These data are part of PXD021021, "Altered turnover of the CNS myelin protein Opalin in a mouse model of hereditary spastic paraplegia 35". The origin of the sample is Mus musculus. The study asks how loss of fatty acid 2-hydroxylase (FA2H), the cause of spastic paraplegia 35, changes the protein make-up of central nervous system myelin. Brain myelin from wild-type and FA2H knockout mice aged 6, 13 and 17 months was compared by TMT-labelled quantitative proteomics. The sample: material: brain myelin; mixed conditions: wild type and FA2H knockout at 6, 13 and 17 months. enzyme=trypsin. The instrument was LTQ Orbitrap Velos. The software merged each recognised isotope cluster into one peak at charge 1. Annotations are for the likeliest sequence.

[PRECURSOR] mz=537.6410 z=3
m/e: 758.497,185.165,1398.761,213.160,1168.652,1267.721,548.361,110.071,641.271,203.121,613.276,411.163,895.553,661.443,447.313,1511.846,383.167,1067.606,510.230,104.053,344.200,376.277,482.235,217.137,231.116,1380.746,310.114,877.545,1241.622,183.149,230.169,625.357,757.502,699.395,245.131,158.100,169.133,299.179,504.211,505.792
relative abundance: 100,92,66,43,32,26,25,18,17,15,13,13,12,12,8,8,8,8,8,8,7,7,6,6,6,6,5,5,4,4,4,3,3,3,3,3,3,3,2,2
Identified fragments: y1 +K[+229.1629] 376.277, y2 +A 447.313, y3 +T 548.361, y4 +I 661.443, y5 +P 758.497, y6 +H 895.553, y7 2+ +D 505.792, y8 +G 1067.606, y9 +T 1168.652, y10 +V 1267.721, y11 +M 1398.761, y12 +I 1511.846, b2 +VI 213.160, b3 +M 344.200, y6-H2O 877.545, y10-H2O 2+ 625.357, y11-H2O 1380.746, a2 185.165, int MV-CO 203.121, int IM-CO 217.137, int MV 231.116, int IM 245.131, int GDH 310.114, int TGDH 411.163, immonium M 104.053, immonium H 110.071, tag ion 230.169
Best match: VIMVTGDHPITAK[+229.1629] (firm, 99%)
Modifications: a TMT 6/10/11-plex tag on K13; Chemical formula: C69[13C]4H124N17[15N]O20S; Share of listed intensity explained: 88%; Backbone bonds with an ion: 12 of 12; Order not shown by the fragments: none